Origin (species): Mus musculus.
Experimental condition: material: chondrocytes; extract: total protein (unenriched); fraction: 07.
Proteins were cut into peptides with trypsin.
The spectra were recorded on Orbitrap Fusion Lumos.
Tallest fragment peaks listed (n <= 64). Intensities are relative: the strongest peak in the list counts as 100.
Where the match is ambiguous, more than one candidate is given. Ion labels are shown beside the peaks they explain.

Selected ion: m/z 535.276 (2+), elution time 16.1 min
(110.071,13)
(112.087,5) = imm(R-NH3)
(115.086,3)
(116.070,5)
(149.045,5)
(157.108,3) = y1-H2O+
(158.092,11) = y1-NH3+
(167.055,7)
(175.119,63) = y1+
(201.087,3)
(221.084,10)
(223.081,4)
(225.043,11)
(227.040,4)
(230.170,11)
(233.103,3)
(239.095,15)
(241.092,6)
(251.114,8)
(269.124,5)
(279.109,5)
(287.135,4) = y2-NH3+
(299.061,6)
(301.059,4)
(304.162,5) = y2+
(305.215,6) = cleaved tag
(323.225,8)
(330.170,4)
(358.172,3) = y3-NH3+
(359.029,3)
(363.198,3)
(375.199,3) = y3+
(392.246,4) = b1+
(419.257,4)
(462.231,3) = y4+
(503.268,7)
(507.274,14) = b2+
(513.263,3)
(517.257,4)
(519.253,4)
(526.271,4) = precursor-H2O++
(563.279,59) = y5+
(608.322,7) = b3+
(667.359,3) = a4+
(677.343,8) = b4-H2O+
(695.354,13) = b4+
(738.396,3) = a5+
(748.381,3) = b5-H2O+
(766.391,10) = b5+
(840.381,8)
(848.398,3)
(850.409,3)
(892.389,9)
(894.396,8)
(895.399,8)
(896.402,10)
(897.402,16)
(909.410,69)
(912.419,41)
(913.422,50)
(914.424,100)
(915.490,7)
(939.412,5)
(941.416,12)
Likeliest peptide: (+304.21)-SDTSAER - 99%
Calculated monoisotopic mass: 1068.5372 Da
Explained intensity: 31%
Backbone bonds with an ion: 6 of 6
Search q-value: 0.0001
Observed mass: 1068.537 Da
Order not shown by the fragments: none